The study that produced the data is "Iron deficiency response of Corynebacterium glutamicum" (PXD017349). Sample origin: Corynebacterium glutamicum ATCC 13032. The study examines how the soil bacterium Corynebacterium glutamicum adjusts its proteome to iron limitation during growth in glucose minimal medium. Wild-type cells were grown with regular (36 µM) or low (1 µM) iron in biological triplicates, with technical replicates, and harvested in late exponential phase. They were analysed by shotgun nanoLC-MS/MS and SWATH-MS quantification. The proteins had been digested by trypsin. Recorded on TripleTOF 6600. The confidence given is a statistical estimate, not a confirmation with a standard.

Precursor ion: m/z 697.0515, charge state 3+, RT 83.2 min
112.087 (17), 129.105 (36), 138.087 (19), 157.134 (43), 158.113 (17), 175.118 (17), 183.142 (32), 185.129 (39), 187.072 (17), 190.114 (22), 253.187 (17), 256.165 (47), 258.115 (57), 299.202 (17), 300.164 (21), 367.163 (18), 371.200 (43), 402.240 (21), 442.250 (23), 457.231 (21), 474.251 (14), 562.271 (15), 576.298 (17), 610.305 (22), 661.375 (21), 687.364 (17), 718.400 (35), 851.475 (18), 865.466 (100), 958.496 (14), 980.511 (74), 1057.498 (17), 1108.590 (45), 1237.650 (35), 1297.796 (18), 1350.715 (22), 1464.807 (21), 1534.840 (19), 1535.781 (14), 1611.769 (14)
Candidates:
#1 ALDAALALIEKDFGKGAVMR [98%]
PTMs: none | Precursor mass error: -3.6 ppm | Bond coverage: 11 of 19 | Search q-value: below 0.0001 | Protein: Protein RecA (recA, P42442) | Location: 21-40 | Species: Corynebacterium glutamicum | Precursor neutral mass: 2088.133 Da
Explained peaks: 865.466 -> y8 | 980.511 -> y9 | 256.165 -> internal-AAL | 1108.590 -> y10 | 157.134 -> a2 | 371.200 -> b4 | 185.129 -> b2 | 718.400 -> y7 | 1237.650 -> y11 | 1350.715 -> y12 | 610.305 -> y11-H2O++ | 661.375 -> y6 | 1534.840 -> y14 | 851.475 -> y16-NH3++ | 112.087 -> imm R-NH3 | 175.118 -> y1 | 187.072 -> internal-DA